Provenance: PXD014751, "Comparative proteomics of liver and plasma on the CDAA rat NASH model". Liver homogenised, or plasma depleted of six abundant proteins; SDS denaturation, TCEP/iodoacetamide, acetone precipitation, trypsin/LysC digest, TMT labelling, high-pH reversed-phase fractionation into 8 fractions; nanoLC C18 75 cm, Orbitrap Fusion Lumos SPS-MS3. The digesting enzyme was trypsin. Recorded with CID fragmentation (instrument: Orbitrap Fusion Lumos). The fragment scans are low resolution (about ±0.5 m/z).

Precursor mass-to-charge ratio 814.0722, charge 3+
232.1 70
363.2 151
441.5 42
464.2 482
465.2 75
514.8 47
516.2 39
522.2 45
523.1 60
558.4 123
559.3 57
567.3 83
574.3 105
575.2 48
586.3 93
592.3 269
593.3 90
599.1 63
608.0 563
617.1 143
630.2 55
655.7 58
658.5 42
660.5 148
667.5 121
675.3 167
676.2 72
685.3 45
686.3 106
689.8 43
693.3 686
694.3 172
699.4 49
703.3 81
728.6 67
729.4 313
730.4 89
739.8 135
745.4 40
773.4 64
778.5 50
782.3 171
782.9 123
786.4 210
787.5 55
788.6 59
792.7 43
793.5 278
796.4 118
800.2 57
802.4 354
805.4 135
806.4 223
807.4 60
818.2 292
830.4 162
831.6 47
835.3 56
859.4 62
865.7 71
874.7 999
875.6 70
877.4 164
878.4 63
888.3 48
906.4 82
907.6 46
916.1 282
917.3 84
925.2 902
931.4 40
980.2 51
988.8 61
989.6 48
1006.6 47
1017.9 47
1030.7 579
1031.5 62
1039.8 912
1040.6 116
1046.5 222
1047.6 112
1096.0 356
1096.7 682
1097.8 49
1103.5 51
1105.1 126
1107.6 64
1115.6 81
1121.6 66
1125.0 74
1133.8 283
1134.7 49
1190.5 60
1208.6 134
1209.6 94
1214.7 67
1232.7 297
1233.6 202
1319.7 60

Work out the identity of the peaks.
y2 232.1; y3 363.2; y4 464.2; y4 13C 465.2; b9 2+ 567.3; y5-H2O 574.3; y5 592.3; y5 13C 593.3; b10-H2O 2+ 608.0; b10 2+ 617.1; b11 2+ 660.5; y6-H2O 675.3; y6-H2O 13C 676.2; y6 693.3; y6 13C 694.3; b5 729.4; b5 13C 730.4; b13 2+ 782.3; y7 806.4; y7 13C 807.4; b14 2+ 818.2; b6 830.4; b6 13C 831.6; y8-H2O 859.4; b15 2+ 874.7; y8 877.4; y8 13C 878.4; y17 2+ 906.4; b16-H2O 2+ 916.1; b16 2+ 925.2; b18-H2O 2+ 1030.7; b18 2+ 1039.8; b8 1046.5; b8 13C 1047.6; b19-H2O 2+ 1096.0; b19 2+ 1105.1; b9-H2O 1115.6; y10 1121.6; b20 2+ 1133.8; y11-H2O 1190.5; y11 1208.6; y11 13C 1209.6; b10 1232.7; b10 13C 1233.6; b11 1319.7

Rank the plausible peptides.
[TMT6plex]-LSEAVTSESVSDEAITQTMGR
Estimated confidence: 99%
Could also be: nothing close

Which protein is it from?
Threonine synthase-like 2 (Thnsl2, Q5M7T9), residues 360 to 380.

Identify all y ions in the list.
y2, y3, y4, y5, y6, y7, y8, y10, y11 and y17.

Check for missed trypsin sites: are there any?
Zero.

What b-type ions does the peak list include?
b5, b6, b8, b9, b10, b11, b13, b14, b15, b16, b18, b19 and b20.